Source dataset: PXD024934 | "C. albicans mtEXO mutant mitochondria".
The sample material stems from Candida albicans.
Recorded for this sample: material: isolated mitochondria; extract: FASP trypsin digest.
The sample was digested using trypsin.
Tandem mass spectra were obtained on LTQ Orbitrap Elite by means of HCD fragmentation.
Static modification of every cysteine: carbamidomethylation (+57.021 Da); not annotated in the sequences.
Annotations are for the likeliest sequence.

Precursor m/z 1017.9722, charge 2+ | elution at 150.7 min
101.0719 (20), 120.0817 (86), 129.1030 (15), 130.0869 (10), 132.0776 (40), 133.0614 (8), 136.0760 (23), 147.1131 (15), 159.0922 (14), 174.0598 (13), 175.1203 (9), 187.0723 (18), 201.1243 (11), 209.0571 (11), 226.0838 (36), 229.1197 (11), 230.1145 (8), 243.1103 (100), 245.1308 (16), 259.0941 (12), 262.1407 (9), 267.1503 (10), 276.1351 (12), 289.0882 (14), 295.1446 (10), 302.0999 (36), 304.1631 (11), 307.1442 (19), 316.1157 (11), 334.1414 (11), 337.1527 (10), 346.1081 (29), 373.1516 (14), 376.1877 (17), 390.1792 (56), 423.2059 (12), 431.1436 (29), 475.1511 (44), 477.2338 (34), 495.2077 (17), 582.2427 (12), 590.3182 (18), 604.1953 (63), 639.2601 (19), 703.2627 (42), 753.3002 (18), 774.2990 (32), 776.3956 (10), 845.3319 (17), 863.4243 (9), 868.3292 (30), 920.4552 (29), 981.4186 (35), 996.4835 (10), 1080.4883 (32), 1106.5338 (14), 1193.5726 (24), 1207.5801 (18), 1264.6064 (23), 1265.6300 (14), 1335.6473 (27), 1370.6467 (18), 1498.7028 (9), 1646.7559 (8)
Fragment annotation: y1 (147.1131); y2 (262.1407); y3 (376.1877); y4 (477.2338); y5 (590.3182); y6 (776.3956); y7 (863.4243); y8 (920.4552); y9 (1106.5338); y10 (1207.5801); y11 (1370.6467); y12 (1498.7028); b2 (243.1103); b3 (390.1792); y1-H2O (129.1030); y1-NH3 (130.0869); b2-NH3 (226.0838); b3-NH3 (373.1516); internal QFF (423.2059); immonium Q (101.0719); immonium F (120.0817); immonium Y (136.0760); immonium W (159.0922)
ID: NQFFQYTWGSWLTNDK (0.99)
Formula: C96H127N23O27
Explained intensity: 42%
Bonds covered: 14 of 15
From protein: Altered inheritance of mitochondria protein 9, mitochondrial (AIM9, Q5A922)
Residues: 61-76